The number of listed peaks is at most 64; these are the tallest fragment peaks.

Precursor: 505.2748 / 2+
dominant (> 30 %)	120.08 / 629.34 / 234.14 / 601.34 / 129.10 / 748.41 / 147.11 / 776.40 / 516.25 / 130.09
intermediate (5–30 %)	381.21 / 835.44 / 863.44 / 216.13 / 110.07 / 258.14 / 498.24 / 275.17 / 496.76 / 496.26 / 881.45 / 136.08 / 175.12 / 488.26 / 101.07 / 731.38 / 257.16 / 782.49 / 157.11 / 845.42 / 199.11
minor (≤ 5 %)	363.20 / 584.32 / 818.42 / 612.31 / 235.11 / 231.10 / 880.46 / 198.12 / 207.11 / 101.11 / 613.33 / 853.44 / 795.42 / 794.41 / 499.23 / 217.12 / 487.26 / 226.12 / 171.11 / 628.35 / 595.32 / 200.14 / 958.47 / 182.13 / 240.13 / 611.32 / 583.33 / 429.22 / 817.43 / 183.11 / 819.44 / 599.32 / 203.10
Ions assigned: 147.11: y1 | 234.14: y2 | 381.21: y3 | 853.44: y9 | 429.22: b5 | 516.25: b6 | 629.34: b7 | 776.40: b8 | 863.44: b9 | 129.10: y1-18 | 130.09: y1-17 | 216.13: y2-18 | 217.12: y2-17 | 363.20: y3-18 | 498.24: b6-18 | 611.32: b7-18 | 612.31: b7-17 | 845.42: b9-18 | 488.26: a6 | 601.34: a7 | 748.41: a8 | 835.44: a9 | 496.26: prec-18^2 | 496.76: prec-17^2 | 207.11: int. FS-28 | 235.11: int. FS | 240.13: int. GSI-18 | 258.14: int. GSI | 101.11: imm. K | 120.08: imm. F
Proposed peptides:
- RGASGSIFSK: 0.99
Mods: none; Bond coverage: 6 of 9; Protein's organism: Homo sapiens

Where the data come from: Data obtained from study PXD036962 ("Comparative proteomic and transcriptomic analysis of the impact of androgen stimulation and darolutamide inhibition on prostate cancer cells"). In terms of species, the sample is from Homo sapiens. Sample conditions: strain: VCaP; material: prostate cancer cell line. The proteins were cleaved with trypsin. These are HCD spectra acquired on Q Exactive Plus.